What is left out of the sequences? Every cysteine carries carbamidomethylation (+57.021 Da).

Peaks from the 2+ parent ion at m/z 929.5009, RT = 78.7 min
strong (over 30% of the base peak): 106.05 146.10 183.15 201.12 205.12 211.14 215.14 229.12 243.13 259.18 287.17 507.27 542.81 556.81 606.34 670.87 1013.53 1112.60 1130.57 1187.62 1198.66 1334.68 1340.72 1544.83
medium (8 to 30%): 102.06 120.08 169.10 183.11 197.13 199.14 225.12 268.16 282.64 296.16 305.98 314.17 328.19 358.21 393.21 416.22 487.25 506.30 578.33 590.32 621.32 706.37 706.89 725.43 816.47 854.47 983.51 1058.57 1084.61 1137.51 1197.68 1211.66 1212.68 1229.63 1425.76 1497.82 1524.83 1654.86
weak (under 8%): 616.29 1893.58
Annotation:
mz,ion
106.05,y1
205.12,y2
816.47,y7
1058.57,y9
1187.62,y10
1334.68,y11
1544.83,y13
243.13,b2
314.17,b3
1198.66,b10
1425.76,b12
1524.83,b13
225.12,b2-H2O
296.16,b3-H2O
393.21,b4-H2O
506.30,b5-H2O
102.06,a1
215.14,a2
328.19,int VVE
358.21,int PLF
487.25,int PLFE
120.08,immonium F
ID: ELAPLFEELRQVVEVS
Match confidence: secure
Elemental formula: C84H136N20O27; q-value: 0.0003; From protein: Ragulator complex protein LAMTOR3 (LAMTOR3, Q9UHA4); Observed mass: 1856.987 Da; Order not fixed by the main ion series: E1-L2, P4-L5, E8-L9, Q11-V12

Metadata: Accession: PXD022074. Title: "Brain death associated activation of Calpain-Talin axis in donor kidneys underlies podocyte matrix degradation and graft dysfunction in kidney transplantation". The sample was prepared from Homo sapiens. The sample: run type: fraction series; material: kidney cortex biopsy, pooled; fraction: gel slice 23. Digestion was done with trypsin. Spectrometer: Q Exactive HF.